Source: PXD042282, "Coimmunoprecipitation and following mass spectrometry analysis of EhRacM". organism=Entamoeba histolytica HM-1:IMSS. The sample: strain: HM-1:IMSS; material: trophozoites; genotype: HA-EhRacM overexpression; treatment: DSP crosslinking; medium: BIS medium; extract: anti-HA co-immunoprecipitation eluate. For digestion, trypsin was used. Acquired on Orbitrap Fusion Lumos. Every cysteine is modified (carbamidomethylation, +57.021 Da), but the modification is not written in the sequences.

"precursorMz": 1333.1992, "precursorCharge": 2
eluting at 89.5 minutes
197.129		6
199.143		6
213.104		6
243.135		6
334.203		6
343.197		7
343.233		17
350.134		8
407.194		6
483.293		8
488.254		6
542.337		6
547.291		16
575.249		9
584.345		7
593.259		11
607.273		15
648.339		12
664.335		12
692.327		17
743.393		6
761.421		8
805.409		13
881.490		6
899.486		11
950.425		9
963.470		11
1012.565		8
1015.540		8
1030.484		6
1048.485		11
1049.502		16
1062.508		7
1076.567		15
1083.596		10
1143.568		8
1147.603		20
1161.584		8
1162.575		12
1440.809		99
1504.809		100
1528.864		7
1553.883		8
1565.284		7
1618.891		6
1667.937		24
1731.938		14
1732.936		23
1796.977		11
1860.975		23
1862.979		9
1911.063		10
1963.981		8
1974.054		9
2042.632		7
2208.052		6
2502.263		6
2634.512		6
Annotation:
197.129 int PV
199.143 b2
243.135 int EI
343.197 b4
343.233 y3
350.134 int YGE
407.194 int VGSY
483.293 y5-CH4SO
488.254 b5-H2O
542.337 int PFLAL
547.291 y5
648.339 y6
692.327 b7
761.421 y7
805.409 b8
899.486 y9-CH4SO
963.470 y9
1012.565 y10-CH4SO
1030.484 b11-H2O
1048.485 b11
1076.567 y10
1143.568 b12-H2O
1147.603 y11
1161.584 b12
1440.809 y14-CH4SO
1504.809 y14
1667.937 y17-CH4SO
1731.938 y17
1732.936 y17 isotope
1796.977 y18-CH4SO
1860.975 y18
1974.054 y19
Best hit: VVGSYGEIEGGIPFLALSDLTGM[+15.9949]PVK
Posterior probability: 0.99
Mods: oxidation on M23
Theoretical neutral mass: 2664.3721 Da
Error: +4.4 ppm
Backbone bonds with an ion: 14 of 25
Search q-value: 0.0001
Source protein: Calpain family cysteine protease, putative (EHI_045290, C4LTE2)
Protein's organism: Entamoeba histolytica
Measured neutral mass: 2664.384 Da